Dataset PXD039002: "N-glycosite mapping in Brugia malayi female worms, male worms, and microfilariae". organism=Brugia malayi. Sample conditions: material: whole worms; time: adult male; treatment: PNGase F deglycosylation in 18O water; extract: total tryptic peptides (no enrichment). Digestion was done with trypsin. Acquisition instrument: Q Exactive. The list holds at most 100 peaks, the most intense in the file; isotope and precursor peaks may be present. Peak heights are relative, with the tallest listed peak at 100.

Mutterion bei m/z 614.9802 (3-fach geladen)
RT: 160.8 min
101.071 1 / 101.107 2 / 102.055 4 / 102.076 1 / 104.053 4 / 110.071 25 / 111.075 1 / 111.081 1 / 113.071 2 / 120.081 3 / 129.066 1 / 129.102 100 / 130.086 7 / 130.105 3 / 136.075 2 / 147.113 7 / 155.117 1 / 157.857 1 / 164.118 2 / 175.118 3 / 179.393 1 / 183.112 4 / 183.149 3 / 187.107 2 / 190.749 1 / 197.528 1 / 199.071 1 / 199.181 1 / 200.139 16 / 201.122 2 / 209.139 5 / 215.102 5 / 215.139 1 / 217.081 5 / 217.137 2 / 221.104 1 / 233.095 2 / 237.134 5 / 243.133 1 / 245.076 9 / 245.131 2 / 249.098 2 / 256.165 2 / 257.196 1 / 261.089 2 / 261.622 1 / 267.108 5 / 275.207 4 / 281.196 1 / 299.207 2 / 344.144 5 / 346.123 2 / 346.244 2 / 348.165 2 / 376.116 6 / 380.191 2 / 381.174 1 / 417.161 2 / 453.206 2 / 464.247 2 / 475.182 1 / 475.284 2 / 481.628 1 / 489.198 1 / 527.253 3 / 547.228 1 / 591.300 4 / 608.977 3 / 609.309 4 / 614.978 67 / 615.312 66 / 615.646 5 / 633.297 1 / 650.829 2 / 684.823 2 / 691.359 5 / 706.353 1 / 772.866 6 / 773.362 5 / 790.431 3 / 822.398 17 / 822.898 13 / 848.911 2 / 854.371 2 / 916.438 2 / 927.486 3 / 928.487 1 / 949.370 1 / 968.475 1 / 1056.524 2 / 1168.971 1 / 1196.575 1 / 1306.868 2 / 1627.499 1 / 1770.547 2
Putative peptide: AKVDEMLEHVTDEAKK
How sure: secure, 99%
Molecular formula: C78H131N21O28S | Calculated monoisotopic mass: 1841.9193 Da | Error: -0.3 ppm | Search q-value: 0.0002 | Measured neutral mass: 1841.919 Da
Peak annotations:
* 147.113 = y_1
* 275.207 = y_2
* 346.244 = y_3
* 475.284 = y_4
* 691.359 = y_6
* 790.431 = y_7
* 927.486 = y_8
* 464.247 = y_8++
* 1056.524 = y_9
* 650.829 = y_11++
* 772.866 = y_13++
* 822.398 = y_14++
* 591.300 = y_15+++
* 200.139 = b_2
* 299.207 = b_3
* 916.438 = b_8
* 527.253 = b_9++
* 684.823 = b_12++
* 848.911 = b_15++
* 129.102 = y_1-H2O
* 130.086 = y_1-NH3
* 257.196 = y_2-H2O
* 183.112 = b_2-NH3
* 281.196 = b_3-H2O
* 608.977 = precursor-H2O+++
* 614.978 = precursor+++
* 344.144 = int(VDE)
* 346.123 = int(TDE)
* 376.116 = int(DEM)
* 380.191 = int(LEH)
* 417.161 = int(TDEA)
* 453.206 = int(HVTD)
* 475.182 = int(VDEM)
* 489.198 = int(DEML)
* 101.107 = immonium K
* 102.055 = immonium E
* 104.053 = immonium M
* 110.071 = immonium H
* 111.075 = immonium H M+1
* 130.105 = y_1-H2O M+1
* 609.309 = precursor-H2O+++ M+1
* 615.312 = precursor+++ M+1
* 615.646 = precursor+++ M+2
* 773.362 = y_13++ M+1
* 822.898 = y_14++ M+1
* 928.487 = y_8 M+1